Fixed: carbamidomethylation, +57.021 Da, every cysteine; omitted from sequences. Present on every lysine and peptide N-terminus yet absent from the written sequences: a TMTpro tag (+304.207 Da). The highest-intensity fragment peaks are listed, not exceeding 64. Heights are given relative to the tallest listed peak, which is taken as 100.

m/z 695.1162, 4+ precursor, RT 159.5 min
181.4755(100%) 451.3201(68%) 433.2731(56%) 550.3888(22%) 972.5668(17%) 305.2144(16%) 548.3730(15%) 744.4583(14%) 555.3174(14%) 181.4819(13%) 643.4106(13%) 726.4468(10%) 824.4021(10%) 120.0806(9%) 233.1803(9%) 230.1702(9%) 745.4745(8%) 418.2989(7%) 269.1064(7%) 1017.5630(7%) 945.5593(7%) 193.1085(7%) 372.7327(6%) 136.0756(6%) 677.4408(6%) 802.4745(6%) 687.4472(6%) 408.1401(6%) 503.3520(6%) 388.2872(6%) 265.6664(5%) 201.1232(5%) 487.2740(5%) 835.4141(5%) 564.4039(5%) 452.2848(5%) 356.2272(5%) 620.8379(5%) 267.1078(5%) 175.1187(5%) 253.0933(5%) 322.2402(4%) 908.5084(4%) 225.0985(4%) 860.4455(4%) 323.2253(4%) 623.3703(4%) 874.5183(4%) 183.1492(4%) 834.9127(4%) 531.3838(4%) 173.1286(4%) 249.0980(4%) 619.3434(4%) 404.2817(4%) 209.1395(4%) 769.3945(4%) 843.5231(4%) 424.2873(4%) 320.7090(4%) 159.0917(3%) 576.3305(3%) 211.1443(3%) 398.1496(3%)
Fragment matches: [(451.3201, "y(1)"), (433.2731, "b(1)"), (550.3888, "y(2)"), (972.5668, "b(6)"), (305.2144, "intact tag"), (744.4583, "b(4)"), (555.3174, "b(7) 2+"), (643.4106, "b(3)"), (726.4468, "b(4)-H2O"), (824.4021, "b(11) 2+"), (269.1064, "internal HM"), (1017.5630, "y(6)"), (136.0756, "Y immonium"), (802.4745, "y(4)"), (687.4472, "y(3)"), (408.1401, "internal YED"), (201.1232, "internal TV"), (835.4141, "y(11) 2+ 13C"), (620.8379, "b(8) 2+"), (267.1078, "internal EH"), (253.0933, "internal DH"), (225.0985, "internal DH-CO"), (183.1492, "internal PL-CO"), (834.9127, "y(11) 2+"), (173.1286, "internal TV-CO"), (249.0980, "internal EH-H2O"), (769.3945, "y(10) 2+"), (843.5231, "b(5)"), (211.1443, "internal PL"), (398.1496, "internal EHM")]
Matches: {"QPLTVEHMYEDISQDHVK": "confident"}
Chemical formula: C110[13C]14H195N27[15N]4O38S; Matched intensity: 54%; Bond coverage: 13 of 17; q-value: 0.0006; Residues the ladder does not order: P2-L3, Y9-D11, S13-Q14

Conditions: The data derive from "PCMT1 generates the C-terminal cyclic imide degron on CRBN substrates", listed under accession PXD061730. Species in the dataset: Homo sapiens and Mus musculus. Sample conditions: run type: fraction series; material: hippocampus; tmt channels: wild type and Crbn knockout mice (4 each); fraction: 4. Protease used: trypsin. Fragmentation was carried out by HCD, with Orbitrap Eclipse as the instrument.